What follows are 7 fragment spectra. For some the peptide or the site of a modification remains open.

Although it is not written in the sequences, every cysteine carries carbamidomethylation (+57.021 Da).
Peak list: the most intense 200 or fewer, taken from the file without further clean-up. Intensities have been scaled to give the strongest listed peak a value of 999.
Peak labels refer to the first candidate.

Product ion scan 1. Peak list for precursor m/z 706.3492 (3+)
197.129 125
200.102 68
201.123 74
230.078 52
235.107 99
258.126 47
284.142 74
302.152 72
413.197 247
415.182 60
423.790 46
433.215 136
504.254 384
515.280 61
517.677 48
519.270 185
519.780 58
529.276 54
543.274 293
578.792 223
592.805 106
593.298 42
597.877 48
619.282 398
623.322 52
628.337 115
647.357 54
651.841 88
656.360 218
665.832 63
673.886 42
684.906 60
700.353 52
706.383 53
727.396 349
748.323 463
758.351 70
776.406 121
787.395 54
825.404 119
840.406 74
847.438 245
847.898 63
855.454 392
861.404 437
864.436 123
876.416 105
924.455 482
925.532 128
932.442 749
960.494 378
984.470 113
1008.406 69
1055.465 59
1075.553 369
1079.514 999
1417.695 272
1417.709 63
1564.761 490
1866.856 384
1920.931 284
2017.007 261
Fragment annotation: 433.215 = y5, 504.254 = y6, 619.282 = y7, 748.323 = y8, 861.404 = y9, 932.442 = y10, 1079.514 = y11, 758.351 = y15++, 2017.007 = y20, 197.129 = b2, 787.395 = b8, 924.455 = b9, 519.270 = b10++, 592.805 = b11++, 628.337 = b12++, 700.353 = precursor-NH3+++, 201.123 = int(LS), 302.152 = int(PGF)
Candidate: VPGFLSGEHIFAIEDAGSGGR at M+1 [probable]
Species: Nitrososphaera viennensis | Precursor neutral mass: 2116.026 Da (M+1 peak)

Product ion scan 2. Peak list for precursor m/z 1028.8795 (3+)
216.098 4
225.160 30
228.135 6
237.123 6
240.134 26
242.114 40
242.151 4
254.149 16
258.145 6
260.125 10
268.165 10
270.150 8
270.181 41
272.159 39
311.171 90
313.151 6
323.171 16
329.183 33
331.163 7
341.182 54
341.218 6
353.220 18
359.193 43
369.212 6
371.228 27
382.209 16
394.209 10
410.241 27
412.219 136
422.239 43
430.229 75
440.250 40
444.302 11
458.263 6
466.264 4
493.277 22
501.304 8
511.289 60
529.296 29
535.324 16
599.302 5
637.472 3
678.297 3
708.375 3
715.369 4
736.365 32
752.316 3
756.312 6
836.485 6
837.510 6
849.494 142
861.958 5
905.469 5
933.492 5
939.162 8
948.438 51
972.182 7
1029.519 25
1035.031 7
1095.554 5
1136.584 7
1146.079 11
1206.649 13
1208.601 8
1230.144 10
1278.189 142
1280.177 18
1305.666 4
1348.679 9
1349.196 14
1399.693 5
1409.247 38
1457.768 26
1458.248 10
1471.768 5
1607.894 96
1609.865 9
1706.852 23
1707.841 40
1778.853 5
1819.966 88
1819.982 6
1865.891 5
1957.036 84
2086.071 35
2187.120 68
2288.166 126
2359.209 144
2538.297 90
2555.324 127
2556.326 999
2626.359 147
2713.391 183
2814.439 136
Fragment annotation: 444.302 = y3, 849.494 = y6, 1607.894 = y13, 861.958 = y14++, 1819.966 = y15, 1957.036 = y16, 2086.071 = y17, 2187.120 = y18, 2288.166 = y19, 2359.209 = y20, 2555.324 = y22, 2626.359 = y23, 2713.391 = y24, 2814.439 = y25, 270.181 = b3, 371.228 = b4, 458.263 = b5, 529.296 = b6, 1035.031 = y17-NH3++, 2538.297 = y22-NH3, 1348.679 = y24-NH3++, 353.220 = b4-H2O, 440.250 = b5-H2O, 511.289 = b6-H2O, 501.304 = a6, 242.114 = int(TSA-H2O), 254.149 = int(AVT-H2O), 260.125 = int(TSA), 268.165 = int(APV), 272.159 = int(AVT), 359.193 = int(AVTS), 369.212 = int(PVAT), 599.302 = int(PVATTE), 2556.326 = y22 iso1
Candidate: VAVTSAPVATTEHPDAQFALLDYIELRR at M+1 [probable]
Species: Nitrososphaera viennensis | Precursor neutral mass: 3083.617 Da (M+1 peak)

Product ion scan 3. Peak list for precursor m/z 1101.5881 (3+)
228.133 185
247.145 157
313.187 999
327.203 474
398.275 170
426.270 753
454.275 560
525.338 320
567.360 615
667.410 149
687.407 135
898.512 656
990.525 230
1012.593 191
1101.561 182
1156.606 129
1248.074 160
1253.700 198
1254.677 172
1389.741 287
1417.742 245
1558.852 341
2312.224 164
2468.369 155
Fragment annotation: 454.275 = y4, 567.360 = y5, 898.512 = y8, 1253.700 = y11, 1558.852 = y14, 2312.224 = y21, 1156.606 = y21++, 313.187 = b3, 426.270 = b4, 525.338 = b5, 667.410 = b7, 990.525 = b10, 398.275 = a4, 228.133 = int(NL), 327.203 = int(VNL)
Candidate: VVNLVAAEGHPPEVMSLSFANQLMSILHVAK at M+1 [probable]
Species: Nitrososphaera viennensis | Precursor neutral mass: 3301.742 Da (M+1 peak)

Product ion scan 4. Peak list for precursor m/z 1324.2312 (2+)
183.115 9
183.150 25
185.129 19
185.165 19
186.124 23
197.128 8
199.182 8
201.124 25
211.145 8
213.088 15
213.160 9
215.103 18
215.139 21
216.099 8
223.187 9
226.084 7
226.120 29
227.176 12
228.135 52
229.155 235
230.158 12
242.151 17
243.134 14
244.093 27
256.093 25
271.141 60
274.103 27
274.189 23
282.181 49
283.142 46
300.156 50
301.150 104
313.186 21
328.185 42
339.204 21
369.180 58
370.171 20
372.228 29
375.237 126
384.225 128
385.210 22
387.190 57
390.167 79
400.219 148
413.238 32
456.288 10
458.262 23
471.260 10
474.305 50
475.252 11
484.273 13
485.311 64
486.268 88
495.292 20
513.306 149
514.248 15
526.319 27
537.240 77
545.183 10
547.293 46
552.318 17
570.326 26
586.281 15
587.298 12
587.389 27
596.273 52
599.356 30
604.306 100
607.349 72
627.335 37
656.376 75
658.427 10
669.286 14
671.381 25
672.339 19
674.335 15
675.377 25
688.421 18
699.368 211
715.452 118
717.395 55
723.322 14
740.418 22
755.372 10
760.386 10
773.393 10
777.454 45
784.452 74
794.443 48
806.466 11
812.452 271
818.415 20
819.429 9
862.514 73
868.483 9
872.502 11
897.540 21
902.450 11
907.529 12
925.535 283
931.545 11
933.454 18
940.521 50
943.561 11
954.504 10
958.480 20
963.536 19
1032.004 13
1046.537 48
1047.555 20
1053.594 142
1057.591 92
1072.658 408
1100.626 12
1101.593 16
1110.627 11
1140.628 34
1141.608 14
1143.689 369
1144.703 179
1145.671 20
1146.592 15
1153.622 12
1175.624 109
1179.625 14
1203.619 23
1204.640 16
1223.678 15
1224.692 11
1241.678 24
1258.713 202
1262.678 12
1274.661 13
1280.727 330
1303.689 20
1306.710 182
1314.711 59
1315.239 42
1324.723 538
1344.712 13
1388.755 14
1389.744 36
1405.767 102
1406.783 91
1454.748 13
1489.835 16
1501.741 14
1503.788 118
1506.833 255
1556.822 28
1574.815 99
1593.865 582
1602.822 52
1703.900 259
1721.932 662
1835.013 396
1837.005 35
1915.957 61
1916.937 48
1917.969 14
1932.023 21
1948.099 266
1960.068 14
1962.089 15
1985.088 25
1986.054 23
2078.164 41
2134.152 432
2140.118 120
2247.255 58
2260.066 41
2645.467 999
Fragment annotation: 274.189 = y2, 375.237 = y3, 474.305 = y4, 587.389 = y5, 658.427 = y6, 715.452 = y7, 862.514 = y8, 1072.658 = y10, 1143.689 = y11, 1258.713 = y12, 1405.767 = y13, 1506.833 = y14, 1593.865 = y15, 1721.932 = y16, 1835.013 = y17, 1948.099 = y18, 2134.152 = y20, 2247.255 = y21, 186.124 = b2, 301.150 = b3, 400.219 = b4, 513.306 = b5, 570.326 = b6, 699.368 = b7, 812.452 = b8, 925.535 = b9, 1053.594 = b10, 1140.628 = b11, 1241.678 = b12, 1388.755 = b13, 1503.788 = b14, 1574.815 = b15, 1932.023 = b18, 456.288 = y4-H2O, 1703.900 = y16-H2O, 283.142 = b3-H2O, 495.292 = b5-H2O, 552.318 = b6-H2O, 794.443 = b8-H2O, 907.529 = b9-H2O, 1223.678 = b12-H2O, 1556.822 = b15-H2O, 372.228 = a4, 485.311 = a5, 897.540 = a9, 1314.711 = precursor-H2O++, 1315.239 = precursor-NH3++, 183.115 = int(VT-H2O), 183.150 = int(PL-CO), 185.129 = int(AL), 185.165 = int(VI-CO), 199.182 = int(LI-CO), 201.124 = int(VT), 211.145 = int(PL), 213.160 = int(VI), 215.103 = int(DV), 215.139 = int(EL-CO), 216.099 = int(QS), 227.176 = int(LI), 242.151 = int(IQ), 243.134 = int(EL), 282.181 = int(APL), 300.156 = int(IGE), 328.185 = int(DVI), 385.210 = int(DVIG), 413.238 = int(IGEL), 599.356 = int(PLFGAL), 1406.783 = y13 iso1
Candidate: GKDVIGELIQSTFDAPLFGALVTVR at M+1 [secure]
Species: Nitrososphaera viennensis | Precursor neutral mass: 2646.448 Da (M+1 peak)

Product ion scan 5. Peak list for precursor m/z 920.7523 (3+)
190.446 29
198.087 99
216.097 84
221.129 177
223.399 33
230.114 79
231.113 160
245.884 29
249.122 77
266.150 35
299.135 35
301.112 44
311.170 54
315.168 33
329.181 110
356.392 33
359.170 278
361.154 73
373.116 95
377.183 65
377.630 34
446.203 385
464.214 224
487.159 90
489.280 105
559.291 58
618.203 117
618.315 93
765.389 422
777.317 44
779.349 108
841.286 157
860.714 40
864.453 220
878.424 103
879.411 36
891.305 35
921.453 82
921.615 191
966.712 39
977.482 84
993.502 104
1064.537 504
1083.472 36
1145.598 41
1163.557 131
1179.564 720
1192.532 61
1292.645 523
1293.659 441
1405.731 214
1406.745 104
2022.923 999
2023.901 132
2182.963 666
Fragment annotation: 489.280 = y4, 618.315 = y5, 765.389 = y6, 864.453 = y7, 993.502 = y8, 1064.537 = y9, 1179.564 = y10, 1292.645 = y11, 1405.731 = y12, 2022.923 = y17, 2182.963 = y18, 249.122 = b2, 377.183 = b3, 464.214 = b4, 315.168 = y3-H2O, 1083.472 = y18-NH3++, 231.113 = b2-H2O, 359.170 = b3-H2O, 446.203 = b4-H2O, 559.291 = b5-H2O, 221.129 = a2, 198.087 = int(QS-H2O), 216.097 = int(QS), 230.114 = int(TQ), 311.170 = int(QSI-H2O), 329.181 = int(QSI), 361.154 = int(SIC), 373.116 = int(CPD), 487.159 = int(PDCN), 618.203 = int(PDCNM), 1293.659 = y11 iso1, 1406.745 = y12 iso1
Candidate: FTQSICPDCNMILDAEVFEREGK at M+1 [favoured]; or FTQSICPDCN(+0.98)MILDAEVFEREGK [outside chance]
The 1 Da shift has two readings: isotope or deamidation.
Species: Nitrososphaera viennensis | Precursor neutral mass: 2759.235 Da (M+1 peak)

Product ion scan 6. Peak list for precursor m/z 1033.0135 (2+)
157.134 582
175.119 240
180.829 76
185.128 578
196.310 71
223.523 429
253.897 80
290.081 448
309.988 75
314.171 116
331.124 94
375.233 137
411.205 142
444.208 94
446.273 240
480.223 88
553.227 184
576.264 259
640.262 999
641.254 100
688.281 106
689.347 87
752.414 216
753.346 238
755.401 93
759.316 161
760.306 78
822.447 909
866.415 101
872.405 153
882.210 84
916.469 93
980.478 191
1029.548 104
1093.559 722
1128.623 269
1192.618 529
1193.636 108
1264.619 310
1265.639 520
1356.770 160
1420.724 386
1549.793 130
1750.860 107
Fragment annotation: 553.227 = y5, 640.262 = y6, 753.346 = y7, 866.415 = y8, 980.478 = y9, 1093.559 = y10, 1192.618 = y11, 1420.724 = y13, 1750.860 = y17, 185.128 = b2, 314.171 = b3, 759.316 = b8, 872.405 = b9, 576.264 = y6-CH4SO, 689.347 = y7-CH4SO, 916.469 = y9-CH4SO, 1128.623 = y11-CH4SO, 157.134 = a2, 331.124 = int(DSGA)
Candidate: ALEDSGADIVLNLISSGM(+15.99)DK at M+1 [secure]
Species: Nitrososphaera viennensis | Precursor neutral mass: 2064.012 Da (M+1 peak)

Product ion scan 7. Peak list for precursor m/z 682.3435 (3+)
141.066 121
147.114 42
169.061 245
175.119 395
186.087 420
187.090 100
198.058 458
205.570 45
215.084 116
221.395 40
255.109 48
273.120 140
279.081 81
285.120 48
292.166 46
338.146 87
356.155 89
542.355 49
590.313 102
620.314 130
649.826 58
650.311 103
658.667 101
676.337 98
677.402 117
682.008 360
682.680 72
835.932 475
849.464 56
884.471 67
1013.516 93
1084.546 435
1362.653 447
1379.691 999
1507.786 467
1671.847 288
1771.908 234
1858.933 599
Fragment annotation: 175.119 = y1, 677.402 = y5, 849.464 = y7, 590.313 = y10++, 1379.691 = y12, 1507.786 = y13, 835.932 = y14++, 1771.908 = y15, 1858.933 = y16, 620.314 = y16+++, 186.087 = b2, 273.120 = b3, 1362.653 = y12-NH3, 169.061 = b2-NH3, 255.109 = b3-H2O, 356.155 = b4-H2O, 676.337 = precursor-NH3+++, 682.008 = precursor+++, 292.166 = int(YK), 187.090 = b2 iso1
Candidate: ANSTYKAESSRGDEFLLR at M+1 [probable]
Species: Nitrososphaera viennensis | Precursor neutral mass: 2044.009 Da (M+1 peak)

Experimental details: This sample is of Nitrososphaera viennensis EN76 origin. Biomass filtered, bead-beating lysis, TRIzol protein extraction, methanol/acetone wash, in-solution Lys-C/trypsin digestion, desalting; 0.5 µg peptides on EASY-Spray C18, label-free DDA HCD on Q Exactive Plus. enzyme=trypsin. The instrument was Q Exactive Plus. Where isotope peaks gave a fragment's charge, it was converted to its singly charged m/z.